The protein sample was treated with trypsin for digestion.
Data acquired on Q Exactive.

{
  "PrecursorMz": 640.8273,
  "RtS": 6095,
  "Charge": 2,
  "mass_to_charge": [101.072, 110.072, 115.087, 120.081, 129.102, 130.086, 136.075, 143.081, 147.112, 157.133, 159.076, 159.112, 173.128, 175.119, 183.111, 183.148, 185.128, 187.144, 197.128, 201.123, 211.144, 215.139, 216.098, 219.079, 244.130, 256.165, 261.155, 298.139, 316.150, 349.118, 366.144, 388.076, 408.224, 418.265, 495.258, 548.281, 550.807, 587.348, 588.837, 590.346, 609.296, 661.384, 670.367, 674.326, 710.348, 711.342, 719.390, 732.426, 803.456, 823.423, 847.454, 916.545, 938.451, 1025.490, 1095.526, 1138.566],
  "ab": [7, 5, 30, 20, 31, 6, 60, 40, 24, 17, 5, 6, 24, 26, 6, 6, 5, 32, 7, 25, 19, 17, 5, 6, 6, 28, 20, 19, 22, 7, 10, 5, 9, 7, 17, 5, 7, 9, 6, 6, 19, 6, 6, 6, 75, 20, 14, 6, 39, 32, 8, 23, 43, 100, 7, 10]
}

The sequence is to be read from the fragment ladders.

Neutral precursor mass: 1279.640 Da, from m/z 640.8273 at charge 2+.

y series, reading in from the C-terminus, initial value water plus a proton (19.018):
y1 147.112: +128.094 = K
y2 261.155: +114.043 = N
y3 408.224: +147.069 = F
y4 495.258: +87.034 = S
y5 609.296: +114.038 = N
y6 710.348: +101.052 = T
y7 823.423: +113.075 = L/I
y8 938.451: +115.028 = D
y9 1025.490: +87.039 = S
y10 1138.566: +113.076 = L/I
Mass difference, last y ion to MH+: 142.08 = a gap consistent with A + A

The b ladder begins at 1.007 (a proton) and is read from the N-terminus:
b2 143.081: +142.074 = a gap consistent with A + A
b3 256.165: +113.084 = L/I

From these steps alone: [gap 142.074]LSDLTNSFNK. L is written for L/I.

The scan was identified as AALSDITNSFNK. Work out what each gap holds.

AA accounts for the 142.074 gap (calc. 142.074).
Peptide mass: 1279.641 Da (calculated).

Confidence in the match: 99%
Peak assignments: y_9 = 1025.490, y_6 = 710.348, y_8 = 938.451, b_2 = 143.081, internal IT-28 = 187.144, y_7 = 823.423, y_1-18 = 129.102, a_2 = 115.087, b_3 = 256.165, internal LS = 201.123, y_1 = 147.112, internal LS-28 = 173.128, internal LSD = 316.150, Imm-F = 120.081, y_2 = 261.155, internal LSD-18 = 298.139, y_5 = 609.296, y_4 = 495.258, internal IT = 215.139, internal AL-28 = 157.133, y_10 = 1138.566, y_3 = 408.224, internal IT-18 = 197.128, y_2-17 = 244.130, y_1-17 = 130.086, internal LS-18 = 183.111, internal AL = 185.128, internal TN = 216.098